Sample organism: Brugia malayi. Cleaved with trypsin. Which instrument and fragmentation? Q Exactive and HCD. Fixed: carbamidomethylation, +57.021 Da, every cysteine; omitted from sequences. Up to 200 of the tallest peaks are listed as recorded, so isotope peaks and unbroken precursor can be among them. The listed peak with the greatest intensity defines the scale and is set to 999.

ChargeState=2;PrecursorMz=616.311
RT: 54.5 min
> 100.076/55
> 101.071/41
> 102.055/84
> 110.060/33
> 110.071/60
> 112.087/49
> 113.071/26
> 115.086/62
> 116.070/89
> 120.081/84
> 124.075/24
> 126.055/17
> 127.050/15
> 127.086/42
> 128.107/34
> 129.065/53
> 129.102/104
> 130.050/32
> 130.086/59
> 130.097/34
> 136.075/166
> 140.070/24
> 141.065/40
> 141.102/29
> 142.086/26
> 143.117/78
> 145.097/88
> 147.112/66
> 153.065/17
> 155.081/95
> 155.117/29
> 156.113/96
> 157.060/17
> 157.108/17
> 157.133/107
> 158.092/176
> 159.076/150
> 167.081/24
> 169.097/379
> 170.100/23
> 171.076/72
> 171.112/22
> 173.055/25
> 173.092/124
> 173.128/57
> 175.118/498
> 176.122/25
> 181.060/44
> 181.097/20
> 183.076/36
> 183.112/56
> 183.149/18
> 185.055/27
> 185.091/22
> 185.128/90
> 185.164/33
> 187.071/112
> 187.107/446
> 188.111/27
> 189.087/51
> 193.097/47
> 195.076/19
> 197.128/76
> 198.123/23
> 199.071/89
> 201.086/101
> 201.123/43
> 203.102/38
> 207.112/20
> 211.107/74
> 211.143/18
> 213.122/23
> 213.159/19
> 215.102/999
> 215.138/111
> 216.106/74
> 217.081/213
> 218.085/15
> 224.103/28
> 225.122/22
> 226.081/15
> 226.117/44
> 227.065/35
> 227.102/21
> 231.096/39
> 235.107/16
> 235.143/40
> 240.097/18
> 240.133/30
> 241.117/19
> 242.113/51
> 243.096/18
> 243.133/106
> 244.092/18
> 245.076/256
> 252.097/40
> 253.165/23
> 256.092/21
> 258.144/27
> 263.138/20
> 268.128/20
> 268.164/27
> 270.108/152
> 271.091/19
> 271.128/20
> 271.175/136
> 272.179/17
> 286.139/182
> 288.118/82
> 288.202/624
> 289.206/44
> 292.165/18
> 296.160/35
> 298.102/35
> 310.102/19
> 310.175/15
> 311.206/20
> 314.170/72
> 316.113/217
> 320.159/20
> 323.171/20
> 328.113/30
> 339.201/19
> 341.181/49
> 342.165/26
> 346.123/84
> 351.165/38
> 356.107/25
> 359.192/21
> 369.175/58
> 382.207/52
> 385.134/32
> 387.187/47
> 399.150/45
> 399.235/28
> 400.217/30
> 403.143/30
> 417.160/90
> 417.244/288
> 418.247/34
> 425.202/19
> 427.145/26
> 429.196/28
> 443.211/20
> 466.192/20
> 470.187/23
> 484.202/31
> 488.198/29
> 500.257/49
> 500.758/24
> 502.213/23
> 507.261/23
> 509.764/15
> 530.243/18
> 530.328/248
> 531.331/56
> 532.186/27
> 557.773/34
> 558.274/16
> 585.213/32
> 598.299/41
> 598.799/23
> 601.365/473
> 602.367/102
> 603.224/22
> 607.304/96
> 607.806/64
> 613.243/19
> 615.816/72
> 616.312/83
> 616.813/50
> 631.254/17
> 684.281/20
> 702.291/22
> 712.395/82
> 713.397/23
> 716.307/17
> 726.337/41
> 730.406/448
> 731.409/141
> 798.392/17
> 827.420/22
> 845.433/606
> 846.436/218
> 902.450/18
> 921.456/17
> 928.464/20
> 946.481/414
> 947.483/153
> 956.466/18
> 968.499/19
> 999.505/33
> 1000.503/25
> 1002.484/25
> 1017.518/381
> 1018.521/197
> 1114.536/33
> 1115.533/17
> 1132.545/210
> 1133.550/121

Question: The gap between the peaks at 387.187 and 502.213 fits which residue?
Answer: Peak-to-peak difference 115.026; matches aspartate (D), residue mass 115.027.

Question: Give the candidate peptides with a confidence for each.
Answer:
* VDATDEAIEIR (secure)

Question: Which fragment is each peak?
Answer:
m/z 102.055: Imm-E
m/z 112.087: Imm-R-NH3
m/z 145.097: internal AT-CO
m/z 155.081: internal AT-H2O
m/z 157.108: y1-H2O
m/z 157.133: internal AI-CO
m/z 158.092: y1-NH3
m/z 159.076: internal DA-CO
m/z 173.092: internal AT
m/z 175.118: y1
m/z 176.122: y1 M+1
m/z 183.076: internal EA-H2O
m/z 185.128: internal AI
m/z 187.071: internal DA
m/z 187.107: a2
m/z 188.111: a2 M+1
m/z 189.087: internal TD-CO
m/z 199.071: internal TD-H2O
m/z 201.086: internal EA
m/z 215.102: b2
m/z 215.138: internal IE-CO
m/z 216.106: b2 M+1
m/z 217.081: internal TD
m/z 218.085: internal TD M+1
m/z 225.122: internal IE-H2O
m/z 227.065: internal DE-H2O
m/z 243.133: internal IE
m/z 245.076: internal DE
m/z 258.144: a3
m/z 268.128: b3-H2O
m/z 270.108: internal DAT-H2O
m/z 271.175: y2-NH3
m/z 272.179: y2-NH3 M+1
m/z 286.139: b3
m/z 288.118: internal DAT
m/z 288.202: y2
m/z 289.206: y2 M+1
m/z 296.160: internal EAI-H2O
m/z 298.102: internal DEA-H2O
m/z 314.170: internal EAI
m/z 316.113: internal DEA
m/z 328.113: internal TDE-H2O
m/z 346.123: internal TDE
m/z 359.192: a4
m/z 369.175: b4-H2O
m/z 387.187: b4
m/z 399.235: y3-H2O
m/z 400.217: y3-NH3
m/z 403.143: internal DATD
m/z 417.160: internal ATDE
m/z 417.244: y3
m/z 418.247: y3 M+1
m/z 429.196: internal DEAI
m/z 443.211: internal EAIE
m/z 484.202: b5-H2O
m/z 500.257: y9-H2O²⁺
m/z 500.758: y9-H2O²⁺ M+1
m/z 502.213: b5
m/z 530.328: y4
m/z 531.331: y4 M+1
m/z 557.773: y10-H2O²⁺
m/z 558.274: y10-H2O²⁺ M+1
m/z 601.365: y5
m/z 602.367: y5 M+1
m/z 607.304: precursor-H2O²⁺
m/z 607.806: precursor-H2O²⁺ M+1
m/z 613.243: b6-H2O
m/z 616.312: precursor²⁺
m/z 616.813: precursor²⁺ M+1
m/z 631.254: b6
m/z 684.281: b7-H2O
m/z 702.291: b7
m/z 712.395: y6-H2O
m/z 713.397: y6-H2O M+1
m/z 730.406: y6
m/z 731.409: y6 M+1
m/z 827.420: y7-H2O
m/z 845.433: y7
m/z 846.436: y7 M+1
m/z 928.464: y8-H2O
m/z 946.481: y8
m/z 947.483: y8 M+1
m/z 999.505: y9-H2O
m/z 1000.503: y9-H2O M+1
m/z 1017.518: y9
m/z 1018.521: y9 M+1
m/z 1114.536: y10-H2O
m/z 1115.533: y10-H2O M+1
m/z 1132.545: y10
m/z 1133.550: y10 M+1

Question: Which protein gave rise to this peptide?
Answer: BMA-PAT-2 (bma-pat-2.1, A0A0I9R2P5), residues 651 to 661.

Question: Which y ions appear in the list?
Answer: y1, y2, y3, y4, y5, y6, y7, y8, y9 and y10.

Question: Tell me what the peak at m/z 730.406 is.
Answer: The ion at m/z 730.406 is y6, corresponding to the last 6 residues (EAIEIR), charge 1+.

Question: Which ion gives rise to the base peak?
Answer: The peak at m/z 215.102 is b2: the first 2 residues (VD), charge 1+.